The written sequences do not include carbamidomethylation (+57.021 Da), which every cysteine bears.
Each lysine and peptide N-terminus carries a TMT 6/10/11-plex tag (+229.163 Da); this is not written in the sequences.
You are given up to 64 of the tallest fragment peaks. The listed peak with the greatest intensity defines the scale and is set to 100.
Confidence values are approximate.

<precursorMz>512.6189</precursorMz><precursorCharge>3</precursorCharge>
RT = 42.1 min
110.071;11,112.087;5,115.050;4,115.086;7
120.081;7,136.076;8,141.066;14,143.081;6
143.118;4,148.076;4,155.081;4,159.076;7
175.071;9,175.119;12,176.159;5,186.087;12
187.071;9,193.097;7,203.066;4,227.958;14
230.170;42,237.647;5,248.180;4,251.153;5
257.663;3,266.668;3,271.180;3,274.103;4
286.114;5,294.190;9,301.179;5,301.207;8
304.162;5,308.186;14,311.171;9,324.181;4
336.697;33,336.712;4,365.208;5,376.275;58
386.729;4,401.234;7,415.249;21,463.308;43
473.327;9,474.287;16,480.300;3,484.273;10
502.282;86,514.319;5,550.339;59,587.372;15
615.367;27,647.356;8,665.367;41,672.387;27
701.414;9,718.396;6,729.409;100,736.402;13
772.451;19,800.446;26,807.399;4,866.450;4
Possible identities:
1) ANSLGGAADSSK, probability 99%
Monoisotopic mass: 1534.8357 Da; Share of listed intensity explained: 75%; Backbone bonds with an ion: 11 of 11; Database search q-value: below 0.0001; Organism: Drosophila melanogaster; Measured neutral mass: 1534.835 Da; Residues whose order the peaks leave open: none
What each peak is: int GG at 115.050; int AA-CO at 115.086; int AA at 143.081; int AD-CO at 159.076; int SS at 175.071; int GGA at 186.087; int AD at 187.071; int DS at 203.066; cleaved tag at 230.170; y3-H2O 2+ at 266.668; int ADS at 274.103; b1 at 301.207; y4-H2O 2+ at 324.181; y1 at 376.275; b2 at 415.249; y2 at 463.308; a3 at 474.287; b3-H2O at 484.273; b3 at 502.282; y3 at 550.339; a4 at 587.372; b4 at 615.367; y4-H2O at 647.356; y4 at 665.367; b5 at 672.387; a6 at 701.414; y5-H2O at 718.396; b6 at 729.409; y5 at 736.402; a7 at 772.451; b7 at 800.446

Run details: Species: Drosophila melanogaster. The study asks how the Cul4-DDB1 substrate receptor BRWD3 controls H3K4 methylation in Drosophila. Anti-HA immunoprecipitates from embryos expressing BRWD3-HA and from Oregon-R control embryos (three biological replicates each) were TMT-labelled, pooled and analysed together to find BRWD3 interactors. Recorded for this sample: material: embryos; time: 18-24 h after egg laying; extract: anti-HA immunoprecipitation; mixed conditions: BRWD3-HA IP and Oregon-R control IP, 3 replicates each. Cleaved with trypsin. Instrument: Orbitrap Fusion (fragmentation by HCD).